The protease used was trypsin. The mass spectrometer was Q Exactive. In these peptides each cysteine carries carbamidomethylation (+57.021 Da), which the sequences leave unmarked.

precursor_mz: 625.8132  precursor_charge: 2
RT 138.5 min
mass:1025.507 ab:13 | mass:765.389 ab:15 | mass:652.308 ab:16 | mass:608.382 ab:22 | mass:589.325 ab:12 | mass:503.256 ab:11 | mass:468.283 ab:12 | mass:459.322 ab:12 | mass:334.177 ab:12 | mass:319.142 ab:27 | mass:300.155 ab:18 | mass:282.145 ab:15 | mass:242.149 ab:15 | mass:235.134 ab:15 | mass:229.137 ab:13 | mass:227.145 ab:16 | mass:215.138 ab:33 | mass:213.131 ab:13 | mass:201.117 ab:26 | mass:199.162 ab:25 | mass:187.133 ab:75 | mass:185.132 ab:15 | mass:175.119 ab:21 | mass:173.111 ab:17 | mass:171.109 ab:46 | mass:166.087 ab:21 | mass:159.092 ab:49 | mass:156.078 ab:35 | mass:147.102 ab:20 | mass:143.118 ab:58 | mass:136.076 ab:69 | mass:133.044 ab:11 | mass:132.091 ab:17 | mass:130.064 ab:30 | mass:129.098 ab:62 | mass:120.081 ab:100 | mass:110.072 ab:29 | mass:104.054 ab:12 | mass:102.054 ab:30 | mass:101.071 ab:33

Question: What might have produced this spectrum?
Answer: {"GLEWIGYIYH": "99%"}

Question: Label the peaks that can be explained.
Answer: y1 = 156.078, y2 = 319.142, y5 = 652.308, y6 = 765.389, b2 = 171.109, b3 = 300.155, b3-18 = 282.145, a2 = 143.118, internal-IGY = 334.177, immonium E = 102.054, immonium H = 110.072, immonium Y = 136.076, immonium W = 159.092

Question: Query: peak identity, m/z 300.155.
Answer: m/z 300.155 is due to b3, that is, the first 3 residues (GLE), charge 1+.